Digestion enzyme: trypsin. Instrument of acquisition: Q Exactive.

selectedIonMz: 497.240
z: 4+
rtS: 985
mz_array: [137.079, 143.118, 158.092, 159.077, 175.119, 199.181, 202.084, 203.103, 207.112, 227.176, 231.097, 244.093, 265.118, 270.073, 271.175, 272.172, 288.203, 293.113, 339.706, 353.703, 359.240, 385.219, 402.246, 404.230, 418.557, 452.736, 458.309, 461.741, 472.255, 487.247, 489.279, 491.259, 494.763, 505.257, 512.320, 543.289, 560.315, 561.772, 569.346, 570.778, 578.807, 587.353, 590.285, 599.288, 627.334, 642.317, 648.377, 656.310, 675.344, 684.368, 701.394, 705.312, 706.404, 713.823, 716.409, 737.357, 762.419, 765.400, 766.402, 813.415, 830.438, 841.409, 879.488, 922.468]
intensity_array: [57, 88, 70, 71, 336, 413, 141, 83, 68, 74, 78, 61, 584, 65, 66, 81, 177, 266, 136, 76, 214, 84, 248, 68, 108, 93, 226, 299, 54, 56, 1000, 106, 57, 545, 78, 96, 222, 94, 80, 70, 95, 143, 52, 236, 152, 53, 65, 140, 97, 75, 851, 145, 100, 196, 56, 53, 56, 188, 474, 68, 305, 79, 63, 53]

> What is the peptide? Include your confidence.
1) IRIEGHTDSMGNDASNLR (prob. 0.99)

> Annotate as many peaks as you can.
158.092 y1-NH3+ | 159.077 internal AS | 175.119 y1+ | 202.084 internal SN | 271.175 y2-NH3+ | 288.203 y2+ | 353.703 b6++ | 385.219 y3-NH3+ | 402.246 y3+ | 404.230 b7++ | 452.736 b8-H2O++ | 461.741 b8++ | 472.255 y4-NH3+ | 489.279 y4+ | 505.257 b9++ | 512.320 b4+ | 543.289 y5-NH3+ | 560.315 y5+ | 561.772 b10-H2O++ | 569.346 b5+ | 570.778 b10++ | 590.285 b11-H2O++ | 599.288 b11++ | 656.310 b12++ | 675.344 y6+ | 705.312 b13-NH3++ | 706.404 b6+ | 713.823 b13++ | 922.468 b8+
Probable co-eluting peptide: YENEVALR (2+, m/z 497.25): 293.113 b2+ | 359.240 y3+ | 458.309 y4+ | 587.353 y5+ | 701.394 y6+ | 830.438 y7+